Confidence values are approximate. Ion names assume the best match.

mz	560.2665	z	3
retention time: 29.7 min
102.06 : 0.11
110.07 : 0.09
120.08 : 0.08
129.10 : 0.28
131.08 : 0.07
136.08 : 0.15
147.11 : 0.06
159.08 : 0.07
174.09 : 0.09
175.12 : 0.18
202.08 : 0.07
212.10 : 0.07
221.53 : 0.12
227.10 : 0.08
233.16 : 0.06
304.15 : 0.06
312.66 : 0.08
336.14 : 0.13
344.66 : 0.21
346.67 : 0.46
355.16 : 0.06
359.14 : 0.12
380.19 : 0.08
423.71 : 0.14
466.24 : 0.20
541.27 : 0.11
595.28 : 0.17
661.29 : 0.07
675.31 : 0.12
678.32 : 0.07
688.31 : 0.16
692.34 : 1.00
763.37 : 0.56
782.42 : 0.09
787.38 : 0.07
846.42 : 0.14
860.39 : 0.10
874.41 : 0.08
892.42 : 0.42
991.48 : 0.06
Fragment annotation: y1 +R (175.12); y3 +QY (466.24); y4 +E (595.28); y5 +P (692.34); y5 2+ (346.67); y6 +A (763.37); y7 +E (892.42); y8 +V (991.48); y11 2+ +PNM[Oxidation] (675.31); b2 +NS (202.08); b5 +KPN (541.27); b6 +M[Oxidation] (688.31); b6 2+ (344.66); b7 +V (787.38); y7-H2O (874.41); b6-NH3 2+ (336.14); a2 (174.09); int PN (212.10); int PE (227.10); int PEQ (355.16); int PNM[Oxidation] (359.14); imm E (102.06); imm Y (136.08)
Ranked matches: {"NSKPNM[Oxidation]VEAPEQYR": "very strong, 99%"}
Precursor mass error: -0.2 ppm
Intensity explained: 74%
Bonds covered: 10 of 13
Protein's organism: Homo sapiens
Precursor neutral mass: 1677.778 Da

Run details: Species of origin: Homo sapiens. Sample details: material: bladder tissue; method: LC-MS/MS, Q Exactive HF. The protease used was trypsin. Fragmentation used: HCD.